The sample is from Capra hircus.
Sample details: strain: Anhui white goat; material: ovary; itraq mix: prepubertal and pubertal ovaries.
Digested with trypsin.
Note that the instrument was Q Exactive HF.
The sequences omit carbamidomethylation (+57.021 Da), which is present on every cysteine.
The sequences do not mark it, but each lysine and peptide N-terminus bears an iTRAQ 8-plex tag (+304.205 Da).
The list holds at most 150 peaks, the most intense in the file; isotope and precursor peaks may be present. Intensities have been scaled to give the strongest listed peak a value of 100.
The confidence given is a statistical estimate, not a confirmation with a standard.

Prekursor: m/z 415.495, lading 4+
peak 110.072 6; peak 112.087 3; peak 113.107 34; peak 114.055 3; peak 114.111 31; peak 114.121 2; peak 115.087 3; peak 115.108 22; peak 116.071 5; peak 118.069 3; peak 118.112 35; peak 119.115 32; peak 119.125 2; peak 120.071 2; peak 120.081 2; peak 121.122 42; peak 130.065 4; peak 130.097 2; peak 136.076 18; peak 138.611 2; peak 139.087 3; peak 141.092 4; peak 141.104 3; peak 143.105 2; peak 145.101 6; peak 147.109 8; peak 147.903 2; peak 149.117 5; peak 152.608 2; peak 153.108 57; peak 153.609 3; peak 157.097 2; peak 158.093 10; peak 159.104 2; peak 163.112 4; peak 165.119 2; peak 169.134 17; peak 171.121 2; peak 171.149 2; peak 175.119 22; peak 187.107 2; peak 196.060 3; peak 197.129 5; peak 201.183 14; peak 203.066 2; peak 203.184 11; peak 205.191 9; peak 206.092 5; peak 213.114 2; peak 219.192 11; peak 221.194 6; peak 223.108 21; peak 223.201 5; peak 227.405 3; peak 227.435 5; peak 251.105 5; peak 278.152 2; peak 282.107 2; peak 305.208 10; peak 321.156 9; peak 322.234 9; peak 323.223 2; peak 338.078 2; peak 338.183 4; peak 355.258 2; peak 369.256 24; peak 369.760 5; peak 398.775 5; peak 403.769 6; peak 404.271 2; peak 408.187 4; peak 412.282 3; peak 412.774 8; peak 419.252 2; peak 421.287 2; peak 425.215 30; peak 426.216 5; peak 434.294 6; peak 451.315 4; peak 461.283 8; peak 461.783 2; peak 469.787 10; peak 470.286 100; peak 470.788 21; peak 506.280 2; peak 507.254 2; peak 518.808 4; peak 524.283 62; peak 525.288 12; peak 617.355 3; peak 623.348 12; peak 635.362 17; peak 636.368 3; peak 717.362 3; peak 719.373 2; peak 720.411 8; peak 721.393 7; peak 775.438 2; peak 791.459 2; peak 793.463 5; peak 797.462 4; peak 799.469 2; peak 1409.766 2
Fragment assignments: y1+ (175.119) | y2+ (338.183) | y3+ (425.215) | y3++ (213.114) | y4+ (524.283) | y5+ (623.348) | y6+ (720.411) | b1++ (369.256) | b2++ (412.774) | b3++ (470.286) | b4++ (518.808) | y1-NH3+ (158.093) | y2-NH3+ (321.156) | y3-NH3+ (408.187) | y4-H2O+ (506.280) | y4-NH3+ (507.254) | b2-H2O++ (403.769) | b3-H2O++ (461.283) | internal PV-CO (169.134) | internal VS (187.107) | internal PV (197.129) | internal SD (203.066) | internal SY-CO (223.108) | internal SY (251.105) | imm. R-NH3 (112.087) | imm. Y (136.076) | reporter ion (113.107) | reporter ion (114.111) | reporter ion (114.121) | reporter ion (115.108) | reporter ion (118.112) | reporter ion (119.115) | reporter ion (121.122) | b1++ isotope (369.760) | b2-H2O++ isotope (404.271) | y3+ isotope (426.216) | b3-H2O++ isotope (461.783) | b3++ isotope (470.788) | y4+ isotope (525.288)
Possible sequences: {"KSDPVVSYR": "99%"}
Mods: only the fixed ones
Chemical formula: C60[13C]14H123N19[15N]2O21
Explained intensity: 66%
Protein: Elongation factor 2 (EEF2, A0A452EIR1)
Position in protein: 572-580
Observed mass: 1657.951 Da
Order not fixed by the main ion series: none